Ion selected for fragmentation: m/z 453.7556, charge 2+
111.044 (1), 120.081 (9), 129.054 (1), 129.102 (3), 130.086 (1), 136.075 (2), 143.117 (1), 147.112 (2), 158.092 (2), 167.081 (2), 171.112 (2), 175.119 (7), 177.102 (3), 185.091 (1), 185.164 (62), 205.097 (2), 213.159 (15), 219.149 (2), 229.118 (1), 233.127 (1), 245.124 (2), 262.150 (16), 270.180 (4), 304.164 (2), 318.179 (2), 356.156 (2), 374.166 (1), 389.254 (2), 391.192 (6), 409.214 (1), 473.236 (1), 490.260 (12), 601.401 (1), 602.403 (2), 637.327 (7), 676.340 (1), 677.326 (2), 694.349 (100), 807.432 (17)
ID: VLGFVESR 99%
Molecular formula: C41H67N11O12
Mass error: -0.5 ppm
Intensity explained: 91%
Bond coverage: 7 of 7
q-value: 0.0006
Protein: ABC transporter C family member 8 (abcC8, Q54P13)
Position in protein: 304-311
Precursor neutral mass: 905.497 Da
Ions assigned: 175.12 y1 +R, 262.15 y2 +S, 391.19 y3 +E, 490.26 y4 +V, 637.33 y5 +F, 694.35 y6 +G, 807.43 y7 +L, 213.16 b2 +VL, 270.18 b3 +G, 158.09 y1-NH3, 245.12 y2-NH3, 374.17 y3-NH3, 473.24 y4-NH3, 676.34 y6-H2O, 677.33 y6-NH3, 185.16 a2, 143.12 int LG-CO, 171.11 int LG, 177.10 int GF-CO, 205.10 int GF, 229.12 int VE, 304.16 int GFV, 318.18 int LGF, 120.08 immonium F

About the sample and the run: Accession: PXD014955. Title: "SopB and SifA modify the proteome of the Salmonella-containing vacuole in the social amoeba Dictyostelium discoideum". The study's record names Dictyostelium discoideum and Salmonella enterica subsp. enterica serovar Typhimurium str. 14028S. Peptides were produced with trypsin as the protease. Note that the data were acquired on Q Exactive with HCD fragmentation.